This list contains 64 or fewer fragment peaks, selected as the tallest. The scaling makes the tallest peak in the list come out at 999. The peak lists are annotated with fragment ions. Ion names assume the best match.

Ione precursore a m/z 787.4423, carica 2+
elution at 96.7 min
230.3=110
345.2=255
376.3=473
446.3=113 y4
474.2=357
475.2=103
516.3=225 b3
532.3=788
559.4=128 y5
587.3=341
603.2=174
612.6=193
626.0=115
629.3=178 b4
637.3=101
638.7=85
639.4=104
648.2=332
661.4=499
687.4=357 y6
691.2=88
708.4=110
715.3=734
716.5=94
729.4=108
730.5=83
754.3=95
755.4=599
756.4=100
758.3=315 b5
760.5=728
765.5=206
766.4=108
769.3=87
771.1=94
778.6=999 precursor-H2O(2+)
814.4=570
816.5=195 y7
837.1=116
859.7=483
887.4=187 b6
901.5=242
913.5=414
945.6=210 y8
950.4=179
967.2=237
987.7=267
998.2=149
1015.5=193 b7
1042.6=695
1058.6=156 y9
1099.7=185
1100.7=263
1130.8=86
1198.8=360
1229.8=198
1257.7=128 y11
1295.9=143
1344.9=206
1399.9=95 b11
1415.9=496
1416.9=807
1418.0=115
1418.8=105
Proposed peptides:
- [TMT6plex]-SAQLEEQLSALR (confidence 0.99)
Modified residues: a TMT 6/10/11-plex tag on the N-terminus
Molecular formula: C64[13C]4H117N18[15N]O23
Calculated monoisotopic mass: 1572.8674 Da
Share of listed intensity explained: 20%
Bond coverage: 8 of 11
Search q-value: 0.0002
Species: Paratrimastix pyriformis
Observed mass: 1572.870 Da
Residues the ladder does not order: A2-Q3, S9-L11

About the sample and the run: Taxon: Paratrimastix pyriformis. Differential centrifugation fractions (9 pellets plus cytosol); SP3 trypsin digestion; TMT10plex labelling; pooled and high-pH reversed-phase fractionated into 8 fractions; nanoLC on 50 cm EASY-Spray column, Orbitrap Fusion SPS-MS3. Recorded for this sample: material: cells; tmt channels: differential centrifugation subcellular fractions (LOPIT). Digestion enzyme: trypsin. Spectra were recorded on Orbitrap Fusion using CID fragmentation. Fragment masses are of low resolution, good to about 0.5 m/z.